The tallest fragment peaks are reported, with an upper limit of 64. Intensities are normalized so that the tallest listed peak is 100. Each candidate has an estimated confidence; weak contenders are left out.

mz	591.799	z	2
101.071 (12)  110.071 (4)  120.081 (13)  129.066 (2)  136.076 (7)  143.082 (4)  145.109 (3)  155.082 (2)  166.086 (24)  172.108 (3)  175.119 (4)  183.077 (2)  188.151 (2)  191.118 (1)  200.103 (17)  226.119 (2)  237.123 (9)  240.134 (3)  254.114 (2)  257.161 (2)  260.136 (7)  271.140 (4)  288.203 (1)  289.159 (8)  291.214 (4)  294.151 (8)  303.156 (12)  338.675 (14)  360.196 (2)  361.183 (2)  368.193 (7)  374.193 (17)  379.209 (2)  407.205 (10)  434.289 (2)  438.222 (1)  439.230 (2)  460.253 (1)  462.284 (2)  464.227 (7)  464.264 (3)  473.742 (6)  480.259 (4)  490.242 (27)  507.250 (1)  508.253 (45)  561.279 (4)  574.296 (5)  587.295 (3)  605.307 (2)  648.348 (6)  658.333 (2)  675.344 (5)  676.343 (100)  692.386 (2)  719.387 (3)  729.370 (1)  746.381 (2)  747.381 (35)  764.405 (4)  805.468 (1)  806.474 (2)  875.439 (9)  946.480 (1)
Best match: (+144.10)-DFTPAAQAAF
How sure: 0.99
Modifications: an iTRAQ 4-plex tag on the N-terminus
Chemical formula: C52[13C]3H79N12[15N]O16
Bond coverage: 9 of 9
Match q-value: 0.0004
Measured neutral mass: 1181.583 Da
Order taken from the database: none
Marked peaks: 166.086 y1, 237.123 y2, 507.250 y5, 675.344 y7, 260.136 b1, 407.205 b2, 508.253 b3, 605.307 b4, 676.343 b5, 747.381 b6, 875.439 b7, 946.480 b8, 490.242 b3-H2O, 587.295 b4-H2O, 658.333 b5-H2O, 729.370 b6-H2O, 379.209 a2, 480.259 a3, 648.348 a5, 719.387 a6, 143.082 int AA, 172.108 int AQ-CO, 200.103 int AQ, 240.134 int PAA, 271.140 int AAQ, 368.193 int PAAQ, 439.230 int PAAQA, 101.071 Q immonium, 120.081 F immonium, 145.109 tag ion

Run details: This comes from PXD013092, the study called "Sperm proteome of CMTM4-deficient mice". The analysed material came from Mus musculus. Conditions of this sample: material: sperm; itraq mix: Cmtm4 knockout and wild type. The digest was prepared with trypsin. Acquired on Q Exactive.